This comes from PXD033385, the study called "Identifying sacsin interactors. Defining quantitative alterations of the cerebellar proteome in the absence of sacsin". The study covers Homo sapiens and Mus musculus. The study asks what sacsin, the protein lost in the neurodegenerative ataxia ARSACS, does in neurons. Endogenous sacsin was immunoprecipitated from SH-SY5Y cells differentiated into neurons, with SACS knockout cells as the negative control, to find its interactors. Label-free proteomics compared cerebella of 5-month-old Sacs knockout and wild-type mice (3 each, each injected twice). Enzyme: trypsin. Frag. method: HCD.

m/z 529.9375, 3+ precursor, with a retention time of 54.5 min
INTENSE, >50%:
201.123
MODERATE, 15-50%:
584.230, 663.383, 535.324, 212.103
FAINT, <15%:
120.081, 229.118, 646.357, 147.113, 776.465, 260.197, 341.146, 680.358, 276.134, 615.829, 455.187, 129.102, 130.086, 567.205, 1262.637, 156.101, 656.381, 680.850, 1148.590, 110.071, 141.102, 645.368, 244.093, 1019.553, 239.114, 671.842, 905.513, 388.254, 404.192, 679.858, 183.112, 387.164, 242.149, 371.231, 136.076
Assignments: y1 (147.113) | y2 (260.197) | y3 (388.254) | y4 (535.324) | y5 (663.383) | y6 (776.465) | y7 (905.513) | y8 (1019.553) | y9 (1148.590) | y10 (1262.637) | b2 (229.118) | y1-H2O (129.102) | y1-NH3 (130.086) | y3-NH3 (371.231) | y5-NH3 (646.357) | y11-NH3++ (671.842) | a2 (201.123) | int(PN) (212.103) | int(LQ) (242.149) | int(NE) (244.093) | int(QF) (276.134) | int(PNE) (341.146) | int(QFQ) (404.192) | int(PNEN) (455.187) | int(PNENE) (584.230) | imm. F (120.081)
Best candidate: DIPNENELQFQIK (0.99)
Modifications: none; Chemical formula: C70H110N18O24; Bond coverage: 11 of 12; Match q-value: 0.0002; Order not fixed by the main ion series: D1-I2